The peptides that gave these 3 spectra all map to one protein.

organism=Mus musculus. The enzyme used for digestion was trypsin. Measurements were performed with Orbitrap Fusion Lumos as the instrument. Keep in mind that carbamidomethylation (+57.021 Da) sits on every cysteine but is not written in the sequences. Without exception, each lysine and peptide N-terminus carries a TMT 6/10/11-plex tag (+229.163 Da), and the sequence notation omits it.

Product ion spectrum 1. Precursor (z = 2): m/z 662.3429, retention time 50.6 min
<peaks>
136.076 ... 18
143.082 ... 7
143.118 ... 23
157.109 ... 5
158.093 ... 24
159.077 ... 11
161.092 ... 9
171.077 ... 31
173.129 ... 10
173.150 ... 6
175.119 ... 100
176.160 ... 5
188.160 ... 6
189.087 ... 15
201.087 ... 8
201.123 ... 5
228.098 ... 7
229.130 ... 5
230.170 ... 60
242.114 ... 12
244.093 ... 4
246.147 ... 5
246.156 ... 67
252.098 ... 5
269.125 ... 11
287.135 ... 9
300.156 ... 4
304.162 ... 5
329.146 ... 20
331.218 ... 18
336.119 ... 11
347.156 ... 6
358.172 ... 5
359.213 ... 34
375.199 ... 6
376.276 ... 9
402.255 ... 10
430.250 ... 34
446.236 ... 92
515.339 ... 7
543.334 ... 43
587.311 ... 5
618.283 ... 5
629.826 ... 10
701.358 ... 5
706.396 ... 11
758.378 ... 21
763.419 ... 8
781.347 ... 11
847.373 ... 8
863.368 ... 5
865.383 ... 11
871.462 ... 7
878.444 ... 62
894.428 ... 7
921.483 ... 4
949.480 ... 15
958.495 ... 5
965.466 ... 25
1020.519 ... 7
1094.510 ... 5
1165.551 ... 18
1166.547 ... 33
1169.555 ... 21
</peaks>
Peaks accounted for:
175.119  y1
446.236  y4
878.444  b6
230.170  tag ion
543.334  b3
359.213  b1
430.250  b2
965.466  y9
158.093  y1-NH3
331.218  a1
136.076  immonium Y
949.480  b7
336.119  internal-YGD
706.396  b4
781.347  y7
402.255  a2
287.135  y2-NH3
201.087  internal-AE
763.419  b5
143.082  internal-AA
515.339  a3
1020.519  b8
894.428  y8
375.199  y3
304.162  y2
358.172  y3-NH3
618.283  y6
157.109  y1-H2O
244.093  internal-GDA
921.483  a7
Call: EALYGDAAER (prob. 0.99)

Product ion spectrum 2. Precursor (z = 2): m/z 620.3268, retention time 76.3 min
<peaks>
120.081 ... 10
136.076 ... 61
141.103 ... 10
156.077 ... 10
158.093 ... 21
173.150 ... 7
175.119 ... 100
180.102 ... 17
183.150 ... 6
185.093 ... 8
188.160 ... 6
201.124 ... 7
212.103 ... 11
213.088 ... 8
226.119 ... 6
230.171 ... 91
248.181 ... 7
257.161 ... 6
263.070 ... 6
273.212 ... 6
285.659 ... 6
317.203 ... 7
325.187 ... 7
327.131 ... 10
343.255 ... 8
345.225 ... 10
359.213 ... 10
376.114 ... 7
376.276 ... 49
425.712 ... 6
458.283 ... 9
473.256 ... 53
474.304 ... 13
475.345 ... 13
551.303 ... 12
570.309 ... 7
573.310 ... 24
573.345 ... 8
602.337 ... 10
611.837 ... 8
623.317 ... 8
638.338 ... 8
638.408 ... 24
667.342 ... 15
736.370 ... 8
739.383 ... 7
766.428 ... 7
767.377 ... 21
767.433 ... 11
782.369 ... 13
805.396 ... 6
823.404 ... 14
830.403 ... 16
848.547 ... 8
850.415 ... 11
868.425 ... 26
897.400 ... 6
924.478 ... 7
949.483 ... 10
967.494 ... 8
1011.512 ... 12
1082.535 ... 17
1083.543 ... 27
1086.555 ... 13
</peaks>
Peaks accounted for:
175.119  y1
230.171  tag ion
136.076  immonium Y
573.310  b3
158.093  y1-NH3
667.342  y5
823.404  b5
782.369  y6
458.283  b2
736.370  b4
343.255  b1
897.400  y7
805.396  b5-H2O
Call: LDDYSLER (prob. 0.99)
Looks chimeric with: SYASETVVR (2+), giving y4 474.304, b3 551.303, b4 638.338, b5 767.377, b6 868.425, y8 924.478, b7 967.494

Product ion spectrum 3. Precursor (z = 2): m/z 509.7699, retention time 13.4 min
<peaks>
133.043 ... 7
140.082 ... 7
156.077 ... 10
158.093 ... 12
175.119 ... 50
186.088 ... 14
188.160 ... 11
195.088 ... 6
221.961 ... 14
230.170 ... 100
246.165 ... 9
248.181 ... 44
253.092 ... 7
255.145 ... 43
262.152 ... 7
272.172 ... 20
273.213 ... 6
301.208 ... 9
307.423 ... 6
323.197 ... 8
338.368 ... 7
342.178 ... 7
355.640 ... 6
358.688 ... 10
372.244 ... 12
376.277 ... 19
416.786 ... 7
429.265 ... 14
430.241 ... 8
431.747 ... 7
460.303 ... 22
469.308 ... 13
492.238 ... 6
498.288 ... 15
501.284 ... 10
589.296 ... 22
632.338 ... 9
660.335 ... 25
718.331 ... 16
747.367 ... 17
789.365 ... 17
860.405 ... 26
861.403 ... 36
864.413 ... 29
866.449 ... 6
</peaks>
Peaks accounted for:
230.170  tag ion
175.119  y1
255.145  y2-NH3
660.335  b5
589.296  b4
272.172  y2
747.367  b6
718.331  y7
429.265  b3
372.244  b2
158.093  y1-NH3
301.208  b1
632.338  a5
430.241  y4
133.043  immonium C(cam)
342.178  y3-NH3
273.213  a1
Call: AAGCASPR (prob. 0.99)

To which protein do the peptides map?
Voltage-dependent P/Q-type calcium channel subunit alpha-1A (Cacna1a, P97445).